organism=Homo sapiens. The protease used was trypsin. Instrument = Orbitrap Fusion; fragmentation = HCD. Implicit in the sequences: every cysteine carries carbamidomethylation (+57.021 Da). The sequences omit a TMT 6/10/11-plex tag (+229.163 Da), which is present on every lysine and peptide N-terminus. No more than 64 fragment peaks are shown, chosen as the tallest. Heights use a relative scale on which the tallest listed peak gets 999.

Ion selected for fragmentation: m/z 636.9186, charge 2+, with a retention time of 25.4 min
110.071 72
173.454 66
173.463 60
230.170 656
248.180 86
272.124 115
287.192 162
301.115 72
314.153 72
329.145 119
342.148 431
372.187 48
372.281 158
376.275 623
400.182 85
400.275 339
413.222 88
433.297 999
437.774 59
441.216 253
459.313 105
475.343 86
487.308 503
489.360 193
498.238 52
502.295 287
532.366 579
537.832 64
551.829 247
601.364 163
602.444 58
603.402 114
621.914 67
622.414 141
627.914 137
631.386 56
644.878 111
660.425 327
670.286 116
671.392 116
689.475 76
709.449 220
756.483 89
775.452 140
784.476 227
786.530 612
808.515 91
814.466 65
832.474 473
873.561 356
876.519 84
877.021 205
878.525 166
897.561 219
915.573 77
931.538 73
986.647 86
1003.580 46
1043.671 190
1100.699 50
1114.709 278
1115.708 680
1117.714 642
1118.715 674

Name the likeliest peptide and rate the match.
1. GLSPSLLK | very strong, 99%

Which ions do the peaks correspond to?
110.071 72 ?
173.454 66 ?
173.463 60 ?
230.170 656 whole tag
248.180 86 ?
272.124 115 internal SPS
287.192 162 b1
301.115 72 ?
314.153 72 ?
329.145 119 ?
342.148 431 ?
372.187 48 ?
372.281 158 a2
376.275 623 y1
400.182 85 ?
400.275 339 b2
413.222 88 ?
433.297 999 ?
437.774 59 ?
441.216 253 ?
459.313 105 a3
475.343 86 ?
487.308 503 b3
489.360 193 y2
498.238 52 ?
502.295 287 ?
532.366 579 ?
537.832 64 ?
551.829 247 ?
601.364 163 ?
602.444 58 y3
603.402 114 ?
621.914 67 ?
622.414 141 ?
627.914 137 precursor-H2O^2+
631.386 56 ?
644.878 111 ?
660.425 327 ?
670.286 116 ?
671.392 116 b5
689.475 76 y4
709.449 220 ?
756.483 89 a6
775.452 140 ?
784.476 227 b6
786.530 612 y5
808.515 91 ?
814.466 65 ?
832.474 473 ?
873.561 356 y6
876.519 84 ?
877.021 205 ?
878.525 166 ?
897.561 219 b7
915.573 77 ?
931.538 73 ?
986.647 86 y7
1003.580 46 ?
1043.671 190 ?
1100.699 50 ?
1114.709 278 ?
1115.708 680 ?
1117.714 642 ?
1118.715 674 ?
Probably mixed in: SKAEEVVSFVK/3 at m/z 637.39, with y2 475.343, y3 622.414, y4 709.449, y5 808.515, b5 1003.580